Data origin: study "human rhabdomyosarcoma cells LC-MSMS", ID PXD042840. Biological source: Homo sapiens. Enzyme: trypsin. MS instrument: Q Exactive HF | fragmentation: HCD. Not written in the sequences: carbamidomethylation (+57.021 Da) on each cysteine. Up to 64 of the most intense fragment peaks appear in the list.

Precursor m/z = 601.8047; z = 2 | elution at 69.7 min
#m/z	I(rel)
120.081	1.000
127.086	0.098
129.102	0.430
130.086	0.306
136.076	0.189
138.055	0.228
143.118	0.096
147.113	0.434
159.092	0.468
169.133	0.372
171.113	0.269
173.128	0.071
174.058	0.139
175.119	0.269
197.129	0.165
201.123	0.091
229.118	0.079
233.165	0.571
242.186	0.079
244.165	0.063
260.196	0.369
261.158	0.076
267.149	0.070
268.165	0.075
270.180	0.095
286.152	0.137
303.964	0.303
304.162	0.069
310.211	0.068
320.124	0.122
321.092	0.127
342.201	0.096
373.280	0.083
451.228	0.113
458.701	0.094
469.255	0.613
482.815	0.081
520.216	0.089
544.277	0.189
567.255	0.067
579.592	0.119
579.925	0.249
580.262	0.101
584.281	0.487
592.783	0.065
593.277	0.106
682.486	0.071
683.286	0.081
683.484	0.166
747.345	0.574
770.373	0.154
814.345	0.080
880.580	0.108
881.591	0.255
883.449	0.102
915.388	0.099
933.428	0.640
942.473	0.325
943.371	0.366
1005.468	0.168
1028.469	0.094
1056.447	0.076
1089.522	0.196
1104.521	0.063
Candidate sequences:
1. LGVWYN[+0.9840]FFR	near certain, 99%
Mods: deamidation on N6
Calculated mass: 1201.5920 Da
Precursor error: +2.3 ppm
Intensity explained: 39%
Backbone bonds with an ion: 7 of 8
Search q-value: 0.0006
Taxon: Homo sapiens
Labelled peaks:
  120.081 F immonium
  136.076 Y immonium
  143.118 a2
  159.092 W immonium
  171.113 b2
  175.119 y1
  242.186 a3
  270.180 b3
  458.701 y6-NH3++
  469.255 y3
  567.255 y4-NH3
  584.281 y4
  747.345 y5
  933.428 y6
  1089.522 y8